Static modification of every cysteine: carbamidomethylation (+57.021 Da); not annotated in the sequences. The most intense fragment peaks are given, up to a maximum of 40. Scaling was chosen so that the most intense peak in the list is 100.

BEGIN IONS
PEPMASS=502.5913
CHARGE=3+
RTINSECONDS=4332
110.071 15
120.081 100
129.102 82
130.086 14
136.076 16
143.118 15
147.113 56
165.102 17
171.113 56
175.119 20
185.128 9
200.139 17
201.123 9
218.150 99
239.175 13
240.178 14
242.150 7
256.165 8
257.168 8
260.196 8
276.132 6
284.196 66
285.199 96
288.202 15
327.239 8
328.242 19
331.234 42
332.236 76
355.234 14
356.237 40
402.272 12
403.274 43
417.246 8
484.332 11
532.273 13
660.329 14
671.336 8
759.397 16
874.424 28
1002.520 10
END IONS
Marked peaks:
  120.081 imm(F)
  175.119 y(1)
  276.132 b(2)
  288.202 y(2)
  417.246 y(3)
  532.273 y(4)
  660.329 y(5)
  671.336 y(11)-NH3++
  759.397 y(6)
  874.424 y(7)
  1002.520 y(8)
Match: FQEVKDVQDELR
Confidence: confident, 99%
Modified residues: none | Share of listed intensity explained: 21% | Bonds covered: 9 of 11 | Observed mass: 1504.752 Da

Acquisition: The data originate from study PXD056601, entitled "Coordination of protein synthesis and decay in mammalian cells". Taxon: Mus musculus. Protein digestion was performed with trypsin. Acquisition: HCD on Orbitrap Exploris 480.